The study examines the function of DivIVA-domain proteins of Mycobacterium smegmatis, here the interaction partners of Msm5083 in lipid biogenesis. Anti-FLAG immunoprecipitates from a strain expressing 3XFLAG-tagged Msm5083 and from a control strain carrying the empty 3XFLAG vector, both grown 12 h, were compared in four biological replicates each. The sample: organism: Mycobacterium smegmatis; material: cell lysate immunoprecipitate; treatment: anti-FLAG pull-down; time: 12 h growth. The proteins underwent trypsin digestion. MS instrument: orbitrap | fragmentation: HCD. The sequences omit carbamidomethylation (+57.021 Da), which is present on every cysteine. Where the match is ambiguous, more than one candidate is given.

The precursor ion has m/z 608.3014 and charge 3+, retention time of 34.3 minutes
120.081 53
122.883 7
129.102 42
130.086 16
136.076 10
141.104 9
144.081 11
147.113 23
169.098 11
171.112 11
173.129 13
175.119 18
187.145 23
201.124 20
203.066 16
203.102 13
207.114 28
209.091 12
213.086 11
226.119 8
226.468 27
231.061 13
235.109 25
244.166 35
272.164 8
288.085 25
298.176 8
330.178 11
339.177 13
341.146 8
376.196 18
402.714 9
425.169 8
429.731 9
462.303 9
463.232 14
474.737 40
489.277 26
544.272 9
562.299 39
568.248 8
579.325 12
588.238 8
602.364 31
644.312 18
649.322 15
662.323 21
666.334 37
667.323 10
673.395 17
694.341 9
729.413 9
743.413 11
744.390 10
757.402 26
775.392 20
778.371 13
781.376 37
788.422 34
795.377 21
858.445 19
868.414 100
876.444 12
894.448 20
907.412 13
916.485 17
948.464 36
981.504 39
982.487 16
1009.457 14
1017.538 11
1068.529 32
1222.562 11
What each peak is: 175.12 is y(1), 376.20 is y(3), 463.23 is b(4), 489.28 is y(4), 562.30 is b(5), 602.36 is y(5), 649.32 is b(6), 673.40 is y(6), 778.37 is b(7), 781.38 is b(14)(2+), 788.42 is y(7), 907.41 is b(8), 916.49 is y(8)
Top hit: HPDLVSEEQDALLNSR
Confidence: 0.99
Modified residues: none; Chemical formula: C76H123N23O29; Monoisotopic mass: 1821.8857 Da; Intensity explained: 21%; Neutral mass: 1821.882 Da; Residues the ladder does not order: H1-L4